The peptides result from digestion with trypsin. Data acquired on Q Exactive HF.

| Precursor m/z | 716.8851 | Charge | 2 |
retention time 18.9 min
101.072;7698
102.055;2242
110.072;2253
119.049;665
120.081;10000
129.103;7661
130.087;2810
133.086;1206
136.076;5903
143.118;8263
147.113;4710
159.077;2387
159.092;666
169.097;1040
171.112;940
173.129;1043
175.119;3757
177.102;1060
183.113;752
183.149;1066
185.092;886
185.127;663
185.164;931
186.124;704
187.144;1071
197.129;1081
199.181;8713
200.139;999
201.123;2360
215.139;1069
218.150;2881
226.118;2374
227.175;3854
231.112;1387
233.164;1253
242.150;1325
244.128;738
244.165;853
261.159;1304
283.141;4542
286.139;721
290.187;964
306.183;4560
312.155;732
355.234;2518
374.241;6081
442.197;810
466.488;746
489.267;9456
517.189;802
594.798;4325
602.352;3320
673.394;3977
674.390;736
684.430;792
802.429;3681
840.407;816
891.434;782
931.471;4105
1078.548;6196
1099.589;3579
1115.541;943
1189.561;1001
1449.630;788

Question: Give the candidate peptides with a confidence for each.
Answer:
#1 LLQFEEALN(+0.98)GVAK: 0.99

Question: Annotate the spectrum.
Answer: y1 147.113; y2 218.150; y4 374.241; y5 489.267; y6 602.352; y7 673.394; y8 802.429; y9 931.471; y10 1078.548; b2 227.175; b3 355.234; y1-H2O 129.103; y1-NH3 130.087; y2-H2O 200.139; y2-NH3 201.123; y11-NH3 1189.561; y11-H2O²⁺ 594.798; a2 199.181; internal-VA-CO 143.118; internal-VA 171.112; internal-AL 185.127; internal-LQ 242.150; internal-LN(+0.98)G 286.139; imm. Q 101.072; imm. E 102.055; imm. F 120.081

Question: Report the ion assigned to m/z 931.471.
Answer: Ion: y9. m/z: 931.471. Corresponds to the last 9 residues (EEALNGVAK), charge 1+.

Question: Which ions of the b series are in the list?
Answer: b2 and b3.

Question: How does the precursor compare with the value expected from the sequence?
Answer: The calculated value is m/z 716.8877, and the resulting error is -3.7 ppm.

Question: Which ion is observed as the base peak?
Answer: The ion imm. F accounts for m/z 120.081: the immonium ion of phenylalanine.